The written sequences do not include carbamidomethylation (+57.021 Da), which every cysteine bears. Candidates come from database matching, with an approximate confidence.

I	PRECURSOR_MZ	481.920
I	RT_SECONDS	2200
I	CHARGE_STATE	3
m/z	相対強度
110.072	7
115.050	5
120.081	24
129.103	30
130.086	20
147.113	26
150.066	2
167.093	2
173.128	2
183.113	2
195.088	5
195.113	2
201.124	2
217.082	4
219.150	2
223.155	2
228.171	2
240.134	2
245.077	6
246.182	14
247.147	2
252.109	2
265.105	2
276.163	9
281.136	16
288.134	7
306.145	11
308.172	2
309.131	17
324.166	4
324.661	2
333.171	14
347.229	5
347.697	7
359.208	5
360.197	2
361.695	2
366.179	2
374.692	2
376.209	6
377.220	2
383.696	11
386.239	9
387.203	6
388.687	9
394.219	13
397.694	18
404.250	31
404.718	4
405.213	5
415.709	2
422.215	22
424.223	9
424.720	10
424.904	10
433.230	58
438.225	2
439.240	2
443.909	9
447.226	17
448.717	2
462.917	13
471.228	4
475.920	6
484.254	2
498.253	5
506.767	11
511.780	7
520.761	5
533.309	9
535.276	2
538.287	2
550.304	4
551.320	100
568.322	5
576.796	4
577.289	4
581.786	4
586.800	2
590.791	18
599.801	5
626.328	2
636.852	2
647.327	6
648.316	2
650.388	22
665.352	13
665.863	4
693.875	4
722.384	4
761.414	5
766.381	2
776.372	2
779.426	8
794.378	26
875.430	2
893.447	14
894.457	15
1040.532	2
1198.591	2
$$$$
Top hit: GGGHIKDEVFGTVK, 0.90
Mods: none
Formula: C64H102N18O20
Monoisotopic mass: 1442.7518 Da
Bond coverage: 13 of 13
Protein's organism: Homo sapiens
Order taken from the database: none
Fragment assignments: {"immonium H": 110.072, "b_2": 115.050, "immonium F": 120.081, "y_1-H2O": 129.103, "y_1-NH3": 130.086, "y_1": 147.113, "GH-CO internal": 167.093, "TV-CO internal": 173.128, "TV-H2O internal": 183.113, "GH internal": 195.088, "TV internal": 201.124, "DE-CO internal": 217.082, "y_2-H2O": 228.171, "DE internal": 245.077, "y_2": 246.182, "GGH internal": 252.109, "y_5²⁺": 276.163, "a_4": 281.136, "FGT-H2O internal": 288.134, "FGT internal": 306.145, "GHI internal": 308.172, "b_4": 309.131, "b_7-H2O²⁺": 324.166, "b_7-NH3²⁺": 324.661, "b_7²⁺": 333.171, "y_3": 347.229, "y_4-H2O": 386.239, "b_8-H2O²⁺": 388.687, "a_5": 394.219, "b_8²⁺": 397.694, "y_4": 404.250, "VFGT internal": 405.213, "b_5": 422.215, "y_11³⁺": 424.904, "b_9-H2O²⁺": 438.225, "y_12³⁺": 443.909, "b_9²⁺": 447.226, "y_13³⁺": 462.917, "precursor-H2O³⁺": 475.920, "y_9²⁺": 511.780, "b_10²⁺": 520.761, "y_5-H2O": 533.309, "b_6": 550.304, "y_5": 551.320, "y_10²⁺": 568.322, "b_12-H2O²⁺": 590.791, "b_12²⁺": 599.801, "y_11²⁺": 636.852, "b_7-H2O": 647.327, "b_7-NH3": 648.316, "y_6": 650.388, "y_13²⁺": 693.875, "precursor²⁺": 722.384, "y_7-H2O": 761.414, "a_8": 766.381, "b_8-H2O": 776.372, "y_7": 779.426, "b_8": 794.378, "b_9-H2O": 875.430, "b_9": 893.447, "y_8": 894.457, "b_12": 1198.591}

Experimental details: The sample under study is from Homo sapiens. For these spectra the fragmentation method was HCD.